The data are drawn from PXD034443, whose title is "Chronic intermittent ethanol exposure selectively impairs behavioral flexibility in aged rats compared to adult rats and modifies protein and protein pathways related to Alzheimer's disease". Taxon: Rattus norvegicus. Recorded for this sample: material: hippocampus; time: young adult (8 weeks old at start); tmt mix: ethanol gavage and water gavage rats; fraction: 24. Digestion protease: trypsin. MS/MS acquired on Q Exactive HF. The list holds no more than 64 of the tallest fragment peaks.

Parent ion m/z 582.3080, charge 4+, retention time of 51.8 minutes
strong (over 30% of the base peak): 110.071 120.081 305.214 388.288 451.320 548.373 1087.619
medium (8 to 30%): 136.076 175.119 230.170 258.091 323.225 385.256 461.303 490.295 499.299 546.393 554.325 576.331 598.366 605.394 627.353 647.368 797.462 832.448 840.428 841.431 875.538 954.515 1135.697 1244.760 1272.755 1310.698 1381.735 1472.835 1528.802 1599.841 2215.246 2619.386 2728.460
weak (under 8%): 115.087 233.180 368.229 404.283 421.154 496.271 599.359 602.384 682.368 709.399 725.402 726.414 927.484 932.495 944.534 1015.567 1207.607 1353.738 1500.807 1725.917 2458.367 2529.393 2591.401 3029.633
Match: (+304.21)-VGDAQGMFEPDGGGRPK(+304.21)
Estimated confidence: 98%
Modified residues: a TMTpro tag on the N-terminus and a TMTpro tag on K17; Chemical formula: C88[13C]14H162N24[15N]4O31S; Calculated mass: 2325.2033 Da; Precursor mass error: -0.2 ppm; Explained intensity: 40%; Bonds covered: 10 of 16; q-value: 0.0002; Protein match: Sodium/calcium exchanger 2 (Slc8a2, P48768); Precursor neutral mass: 2325.203 Da
Ion assignments:
120.081 → F immonium
451.320 → y1
548.373 → y2
305.214 → cleaved tag
1087.619 → y8
461.303 → b2
576.331 → b3
832.448 → b6
875.538 → y6
647.368 → b4
840.428 → y13(2+)
682.368 → y10(2+)
404.283 → b1